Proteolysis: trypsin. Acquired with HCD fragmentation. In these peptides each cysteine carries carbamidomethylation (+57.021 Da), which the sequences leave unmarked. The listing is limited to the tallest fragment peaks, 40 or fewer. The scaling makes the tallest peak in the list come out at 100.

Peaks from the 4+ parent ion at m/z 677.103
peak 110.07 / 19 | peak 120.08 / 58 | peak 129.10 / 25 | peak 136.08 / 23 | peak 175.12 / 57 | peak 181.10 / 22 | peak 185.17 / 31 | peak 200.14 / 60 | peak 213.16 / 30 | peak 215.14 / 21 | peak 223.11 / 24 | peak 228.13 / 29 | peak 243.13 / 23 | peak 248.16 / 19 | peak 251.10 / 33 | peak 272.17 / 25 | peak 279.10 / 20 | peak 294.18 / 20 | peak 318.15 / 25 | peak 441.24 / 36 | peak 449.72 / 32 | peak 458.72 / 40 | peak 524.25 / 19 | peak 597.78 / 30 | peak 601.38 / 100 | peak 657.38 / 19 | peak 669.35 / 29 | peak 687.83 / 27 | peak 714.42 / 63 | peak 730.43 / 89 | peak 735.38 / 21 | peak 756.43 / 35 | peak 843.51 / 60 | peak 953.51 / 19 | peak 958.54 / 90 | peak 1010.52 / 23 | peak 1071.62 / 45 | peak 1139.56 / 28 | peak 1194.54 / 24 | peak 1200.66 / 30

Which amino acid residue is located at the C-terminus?
Arginine (R).

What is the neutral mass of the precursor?
2704.383 Da, the result of (m/z minus 1.00728) times 4.

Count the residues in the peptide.
23 residues long.

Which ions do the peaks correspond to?
- 175.12: y1 +R
- 601.38: y5
- 730.43: y6 +E
- 843.51: y7 +I
- 958.54: y8 +D
- 1071.62: y9 +I
- 1200.66: y10 +E
- 657.38: y11 2+ +L
- 756.43: y13 2+ +PT
- 228.13: b2 +NL
- 458.72: b8 2+
- 524.25: b9 2+ +M
- 1194.54: b10 +F
- 597.78: b10 2+
- 449.72: b8-H2O 2+
- 687.83: b12-H2O 2+
- 200.14: a2
- 215.14: TL internal
- 243.13: LE internal
- 441.24: PTLE internal
- 669.35: PTLEID internal
- 110.07: immonium H
- 120.08: immonium F

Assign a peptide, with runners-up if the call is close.
NLAHQHQSMFPTLEIDIEGQLKR
Estimated probability: 0.99
Alternative assignments: none close

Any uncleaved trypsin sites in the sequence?
1 skipped, after K22.

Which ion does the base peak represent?
The ion at m/z 601.38 is y5, corresponding to the last 5 residues (GQLKR), charge 1+.

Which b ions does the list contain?
b2, b8, b9 and b10.